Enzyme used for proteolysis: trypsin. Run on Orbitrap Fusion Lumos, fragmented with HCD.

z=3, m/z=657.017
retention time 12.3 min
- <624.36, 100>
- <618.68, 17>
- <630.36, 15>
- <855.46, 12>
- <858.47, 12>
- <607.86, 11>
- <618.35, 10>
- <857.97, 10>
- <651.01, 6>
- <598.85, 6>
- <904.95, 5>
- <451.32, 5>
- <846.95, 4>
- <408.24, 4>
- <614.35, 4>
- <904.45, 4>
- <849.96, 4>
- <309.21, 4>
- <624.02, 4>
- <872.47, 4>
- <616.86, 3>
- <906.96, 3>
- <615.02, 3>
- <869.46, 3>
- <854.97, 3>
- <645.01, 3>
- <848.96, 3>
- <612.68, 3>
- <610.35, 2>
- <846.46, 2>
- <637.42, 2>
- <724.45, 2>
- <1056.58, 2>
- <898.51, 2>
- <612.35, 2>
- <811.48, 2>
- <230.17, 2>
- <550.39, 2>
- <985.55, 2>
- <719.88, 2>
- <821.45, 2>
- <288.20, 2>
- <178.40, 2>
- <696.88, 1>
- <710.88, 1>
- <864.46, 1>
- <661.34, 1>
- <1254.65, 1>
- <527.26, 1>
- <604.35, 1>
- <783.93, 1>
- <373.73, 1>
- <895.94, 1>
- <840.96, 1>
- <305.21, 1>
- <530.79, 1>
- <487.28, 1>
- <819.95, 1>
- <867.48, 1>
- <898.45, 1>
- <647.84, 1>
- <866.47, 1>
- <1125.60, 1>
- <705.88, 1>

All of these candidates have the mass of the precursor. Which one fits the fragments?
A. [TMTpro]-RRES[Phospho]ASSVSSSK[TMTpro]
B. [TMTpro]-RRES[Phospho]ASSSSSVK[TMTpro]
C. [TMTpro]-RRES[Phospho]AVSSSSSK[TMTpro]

Selected: B, [TMTpro]-RRES[Phospho]ASSSSSVK[TMTpro]. Matched b and y ions by option: 7 for A, 10 for B and 5 for C.

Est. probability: 99%
Fragment annotation:
305.21 → cleaved tag
309.21 → b2²⁺
373.73 → b3²⁺
408.24 → b4-H3PO4²⁺
451.32 → y1
487.28 → b6-H3PO4²⁺
527.26 → b6-H2O²⁺
530.79 → b7-H3PO4²⁺
550.39 → y2
624.36 → parent-H3PO4³⁺
637.42 → y3
651.01 → parent-H2O³⁺
661.34 → b10-H3PO4²⁺
705.88 → y11-H3PO4²⁺
710.88 → b11-H3PO4²⁺
724.45 → y4
811.48 → y5
898.51 → y6
985.55 → y7
1056.58 → y8
1125.60 → y9-H3PO4
1254.65 → y10-H3PO4